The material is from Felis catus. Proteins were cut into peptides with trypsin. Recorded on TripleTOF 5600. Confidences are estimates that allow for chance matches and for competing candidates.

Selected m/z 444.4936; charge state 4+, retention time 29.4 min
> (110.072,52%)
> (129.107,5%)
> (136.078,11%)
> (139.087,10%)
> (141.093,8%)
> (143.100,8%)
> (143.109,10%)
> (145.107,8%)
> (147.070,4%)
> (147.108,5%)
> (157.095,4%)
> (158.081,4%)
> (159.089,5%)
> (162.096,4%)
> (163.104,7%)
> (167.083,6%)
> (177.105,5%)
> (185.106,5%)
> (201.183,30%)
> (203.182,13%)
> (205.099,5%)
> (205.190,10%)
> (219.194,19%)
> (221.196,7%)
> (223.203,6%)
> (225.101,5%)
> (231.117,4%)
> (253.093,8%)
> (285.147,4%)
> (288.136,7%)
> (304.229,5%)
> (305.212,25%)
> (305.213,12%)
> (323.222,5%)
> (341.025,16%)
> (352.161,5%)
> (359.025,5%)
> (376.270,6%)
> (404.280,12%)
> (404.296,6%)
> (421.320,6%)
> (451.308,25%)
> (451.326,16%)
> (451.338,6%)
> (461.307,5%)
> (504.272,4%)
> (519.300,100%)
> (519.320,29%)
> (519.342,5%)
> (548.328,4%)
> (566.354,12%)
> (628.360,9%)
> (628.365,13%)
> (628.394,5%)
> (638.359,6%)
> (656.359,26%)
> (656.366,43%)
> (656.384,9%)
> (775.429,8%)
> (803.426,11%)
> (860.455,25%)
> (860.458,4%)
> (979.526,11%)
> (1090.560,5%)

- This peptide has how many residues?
  Residues: 10.

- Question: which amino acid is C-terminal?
  K = lysine.

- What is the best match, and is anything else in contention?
  [+304.2054]-VDHFGFTTDK[+304.2054]
Match confidence: 0.99

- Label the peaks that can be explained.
  519.300,b2
110.072,immonium H
656.366,b3
451.326,y1
628.365,a3
404.280,b1
305.213,cleaved tag
566.354,y2
803.426,b4
638.359,b3-H2O
1090.560,b7-H2O
504.272,b6²⁺
548.328,y2-H2O
860.458,b5

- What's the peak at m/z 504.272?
  The m/z 504.272 peak is b6²⁺, meaning the first 6 residues (VDHFGF), charge 2+.